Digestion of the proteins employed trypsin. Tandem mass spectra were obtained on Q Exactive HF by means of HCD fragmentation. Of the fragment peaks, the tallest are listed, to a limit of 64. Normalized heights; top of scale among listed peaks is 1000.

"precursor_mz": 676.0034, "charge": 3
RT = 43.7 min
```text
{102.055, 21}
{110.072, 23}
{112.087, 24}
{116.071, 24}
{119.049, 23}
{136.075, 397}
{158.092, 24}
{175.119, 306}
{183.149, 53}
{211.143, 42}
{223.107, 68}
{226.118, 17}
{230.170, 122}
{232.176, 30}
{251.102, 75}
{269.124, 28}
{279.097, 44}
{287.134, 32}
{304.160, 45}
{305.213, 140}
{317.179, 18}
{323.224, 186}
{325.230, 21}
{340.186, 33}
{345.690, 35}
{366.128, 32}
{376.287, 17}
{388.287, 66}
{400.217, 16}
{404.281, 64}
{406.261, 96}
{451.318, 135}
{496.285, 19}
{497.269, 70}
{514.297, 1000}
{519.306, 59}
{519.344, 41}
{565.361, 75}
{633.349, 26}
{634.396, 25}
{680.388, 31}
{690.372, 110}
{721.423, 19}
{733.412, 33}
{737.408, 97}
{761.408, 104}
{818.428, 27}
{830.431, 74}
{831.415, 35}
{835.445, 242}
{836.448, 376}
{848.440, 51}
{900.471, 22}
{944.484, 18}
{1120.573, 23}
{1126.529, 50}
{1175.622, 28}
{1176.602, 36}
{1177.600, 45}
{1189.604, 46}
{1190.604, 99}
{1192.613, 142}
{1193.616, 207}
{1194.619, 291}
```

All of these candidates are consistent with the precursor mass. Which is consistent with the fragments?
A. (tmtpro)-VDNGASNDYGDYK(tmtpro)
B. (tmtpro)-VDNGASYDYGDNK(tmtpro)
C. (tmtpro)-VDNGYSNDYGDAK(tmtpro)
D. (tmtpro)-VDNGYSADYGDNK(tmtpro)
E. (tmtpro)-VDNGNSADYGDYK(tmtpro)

B

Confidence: very strong
Assignments: y1 at 451.318; y2 at 565.361; y3 at 680.388; y4 at 737.408; y5 at 900.471; b1 at 404.281; b2 at 519.306; b3 at 633.349; b4 at 690.372; b5 at 761.408; b6 at 848.440; b8 at 1126.529; b6-H2O at 830.431; b6-NH3 at 831.415; a1 at 376.287; a5 at 733.412; int(SYD) at 366.128; immonium Y at 136.075; tag ion at 305.213